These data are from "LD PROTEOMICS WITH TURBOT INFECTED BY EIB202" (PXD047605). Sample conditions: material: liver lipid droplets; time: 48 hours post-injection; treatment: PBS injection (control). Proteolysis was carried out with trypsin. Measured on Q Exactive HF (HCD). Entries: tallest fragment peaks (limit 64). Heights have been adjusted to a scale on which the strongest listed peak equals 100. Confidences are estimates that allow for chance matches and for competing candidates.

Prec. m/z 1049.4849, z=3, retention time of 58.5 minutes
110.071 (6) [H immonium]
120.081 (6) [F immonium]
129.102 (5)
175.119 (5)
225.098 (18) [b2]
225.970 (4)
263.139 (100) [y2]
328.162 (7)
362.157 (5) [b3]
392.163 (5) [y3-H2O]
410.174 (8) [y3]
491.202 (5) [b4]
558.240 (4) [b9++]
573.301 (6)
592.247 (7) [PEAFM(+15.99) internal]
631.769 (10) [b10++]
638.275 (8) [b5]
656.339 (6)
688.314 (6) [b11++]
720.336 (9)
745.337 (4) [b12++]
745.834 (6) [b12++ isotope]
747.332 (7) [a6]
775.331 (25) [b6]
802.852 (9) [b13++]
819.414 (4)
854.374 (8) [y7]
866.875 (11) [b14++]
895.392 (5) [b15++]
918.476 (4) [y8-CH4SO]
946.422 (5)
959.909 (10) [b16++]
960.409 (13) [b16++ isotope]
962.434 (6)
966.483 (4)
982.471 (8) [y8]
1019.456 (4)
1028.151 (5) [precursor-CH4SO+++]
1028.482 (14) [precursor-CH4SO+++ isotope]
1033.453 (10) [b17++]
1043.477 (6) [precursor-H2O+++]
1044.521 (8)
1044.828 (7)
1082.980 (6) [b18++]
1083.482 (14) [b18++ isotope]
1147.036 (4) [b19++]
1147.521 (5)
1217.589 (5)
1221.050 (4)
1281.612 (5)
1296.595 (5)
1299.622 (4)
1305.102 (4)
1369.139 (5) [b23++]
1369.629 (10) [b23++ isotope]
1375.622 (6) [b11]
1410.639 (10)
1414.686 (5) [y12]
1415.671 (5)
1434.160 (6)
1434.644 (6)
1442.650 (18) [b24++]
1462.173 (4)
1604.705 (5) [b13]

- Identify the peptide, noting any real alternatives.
  SHHEFHPENFLNDQGEFVKPEAFM(+15.99)PF (90%)

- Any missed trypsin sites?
  Zero.